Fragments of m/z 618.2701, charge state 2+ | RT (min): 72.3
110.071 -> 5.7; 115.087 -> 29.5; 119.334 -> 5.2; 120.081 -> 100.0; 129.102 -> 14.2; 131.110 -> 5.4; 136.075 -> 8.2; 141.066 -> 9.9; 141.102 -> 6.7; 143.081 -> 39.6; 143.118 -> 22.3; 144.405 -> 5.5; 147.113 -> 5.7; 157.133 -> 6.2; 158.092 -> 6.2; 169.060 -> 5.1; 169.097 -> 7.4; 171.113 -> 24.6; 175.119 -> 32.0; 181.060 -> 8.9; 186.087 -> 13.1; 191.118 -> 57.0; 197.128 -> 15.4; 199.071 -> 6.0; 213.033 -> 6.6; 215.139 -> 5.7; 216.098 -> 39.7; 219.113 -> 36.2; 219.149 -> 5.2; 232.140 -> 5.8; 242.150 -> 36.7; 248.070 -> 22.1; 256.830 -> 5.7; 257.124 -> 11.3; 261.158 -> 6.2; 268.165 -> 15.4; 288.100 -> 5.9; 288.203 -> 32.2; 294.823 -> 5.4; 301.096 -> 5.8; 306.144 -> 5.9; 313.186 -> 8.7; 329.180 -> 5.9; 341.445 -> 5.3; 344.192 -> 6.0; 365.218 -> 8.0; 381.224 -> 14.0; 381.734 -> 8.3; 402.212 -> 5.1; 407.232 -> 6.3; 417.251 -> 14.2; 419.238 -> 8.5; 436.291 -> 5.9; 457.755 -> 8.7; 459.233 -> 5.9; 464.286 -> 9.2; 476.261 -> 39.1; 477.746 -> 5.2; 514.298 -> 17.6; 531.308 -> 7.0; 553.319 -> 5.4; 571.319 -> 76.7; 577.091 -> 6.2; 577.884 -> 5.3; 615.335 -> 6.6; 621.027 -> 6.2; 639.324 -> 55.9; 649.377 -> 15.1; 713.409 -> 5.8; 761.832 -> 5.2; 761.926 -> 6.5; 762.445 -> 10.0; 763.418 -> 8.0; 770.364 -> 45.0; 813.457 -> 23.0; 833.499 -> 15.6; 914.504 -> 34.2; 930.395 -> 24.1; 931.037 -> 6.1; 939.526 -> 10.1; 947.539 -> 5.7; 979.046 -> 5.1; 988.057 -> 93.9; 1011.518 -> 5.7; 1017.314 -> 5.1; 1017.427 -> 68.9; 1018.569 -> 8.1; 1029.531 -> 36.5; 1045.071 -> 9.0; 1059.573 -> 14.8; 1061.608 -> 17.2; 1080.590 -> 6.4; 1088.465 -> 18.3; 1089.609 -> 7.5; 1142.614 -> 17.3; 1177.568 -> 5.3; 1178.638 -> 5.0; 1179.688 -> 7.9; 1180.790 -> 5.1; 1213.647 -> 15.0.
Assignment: FASC(+57.02)MYGPFR (prob. 99%)
Modifications: carbamidomethylation on C4
Elemental formula: C56H78N14O14S2
Calculated mass: 1234.5263 Da
Error: -0.6 ppm
Intensity explained: 32%
Cleavages seen: 8 of 9
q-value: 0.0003
Protein match: Delta-aminolevulinic acid dehydratase (A0A0F7SJ64)
Residues: 200-209
Measured neutral mass: 1234.526 Da
Labelled peaks:
| m/z | ion |
|---|---|
| 120.08 | Imm-F |
| 1017.43 | y8 |
| 191.12 | a2 |
| 639.32 | y5 |
| 770.36 | y6 |
| 476.26 | y4 |
| 219.11 | b2 |
| 175.12 | y1 |
| 930.40 | y7 |
| 1088.47 | y9 |
| 419.24 | y3 |
| 136.08 | Imm-Y |
| 158.09 | y1-17 |
| 306.14 | b3 |
| 459.23 | y4-17 |
| 402.21 | y3-17 |

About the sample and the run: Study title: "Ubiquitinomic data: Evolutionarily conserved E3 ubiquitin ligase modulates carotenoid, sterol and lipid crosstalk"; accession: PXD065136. Organism of origin: Phaffia rhodozyma. Sample details: strain: CBS 6938; material: cells; time: 12 h culture; extract: K-ε-GG ubiquitin remnant peptide enrichment. Enzymatic digestion was performed using trypsin. The peptide ions were fragmented by HCD; the mass spectrometer was Q Exactive HF-X.